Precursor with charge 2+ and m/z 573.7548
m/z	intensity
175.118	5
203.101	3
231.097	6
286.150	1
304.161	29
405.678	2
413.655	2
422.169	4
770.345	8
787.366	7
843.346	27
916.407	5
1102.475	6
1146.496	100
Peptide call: TEEPDRDER (99%)
Chemical formula: C44H71N15O21; Calculated mass: 1145.4949 Da; Matched intensity: 93%; Bond coverage: 4 of 8; Order not shown by the fragments: T1-E2, P4-D7
Peak identities: 1146.50 precursor+; 304.16 y2+; 843.35 b7+; 770.35 y6-NH3+; 787.37 y6+; 231.10 b2+; 916.41 y7+; 175.12 y1+; 203.10 a2+; 286.15 y2-H2O+

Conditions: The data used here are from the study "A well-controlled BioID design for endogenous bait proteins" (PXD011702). Material from Homo sapiens was analysed. Proteins were cut into peptides with trypsin. What were the spectra measured on? Q Exactive. Fragment peaks have been charge-reduced to 1+ wherever their charge could be determined.